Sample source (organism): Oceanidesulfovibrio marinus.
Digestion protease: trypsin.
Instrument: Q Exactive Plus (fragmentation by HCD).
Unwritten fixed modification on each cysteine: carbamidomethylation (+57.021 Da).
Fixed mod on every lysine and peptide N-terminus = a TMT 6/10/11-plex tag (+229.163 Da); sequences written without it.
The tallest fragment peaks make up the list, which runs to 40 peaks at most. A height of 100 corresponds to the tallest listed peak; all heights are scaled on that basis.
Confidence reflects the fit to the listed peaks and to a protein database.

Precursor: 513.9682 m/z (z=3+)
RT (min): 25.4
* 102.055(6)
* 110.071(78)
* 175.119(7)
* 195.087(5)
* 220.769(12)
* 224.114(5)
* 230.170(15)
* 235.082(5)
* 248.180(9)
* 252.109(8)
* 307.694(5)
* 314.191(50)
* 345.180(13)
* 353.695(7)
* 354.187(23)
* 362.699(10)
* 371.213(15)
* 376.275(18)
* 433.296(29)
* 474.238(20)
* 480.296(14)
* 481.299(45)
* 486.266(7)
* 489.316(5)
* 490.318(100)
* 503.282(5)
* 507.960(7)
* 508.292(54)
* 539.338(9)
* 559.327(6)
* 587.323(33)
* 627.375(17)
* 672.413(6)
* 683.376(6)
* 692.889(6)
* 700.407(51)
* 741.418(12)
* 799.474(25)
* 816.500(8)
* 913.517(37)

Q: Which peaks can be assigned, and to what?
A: immonium E at 102.055, immonium H at 110.071, internal-HG at 195.087, internal-NH-CO at 224.114, whole tag at 230.170, internal-NH at 252.109, y4++ at 314.191, y5-NH3++ at 362.699, y5++ at 371.213, y1 at 376.275, y2 at 433.296, b2 at 474.238, y3 at 490.318, p-H2O+++ at 507.960, p-NH3+++ at 508.292, a3 at 559.327, b3 at 587.323, y4 at 627.375, a4 at 672.413, b4 at 700.407, y5 at 741.418, b5 at 799.474, b6 at 913.517

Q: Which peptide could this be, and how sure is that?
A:
1) EDLLVNHGGK (secure)

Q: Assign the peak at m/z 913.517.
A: The m/z 913.517 peak is b6, meaning the first 6 residues (EDLLVN), charge 1+.

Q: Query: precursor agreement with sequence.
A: Calc. m/z 513.9680, error +0.3 ppm.

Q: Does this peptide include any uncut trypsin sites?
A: Count: 0.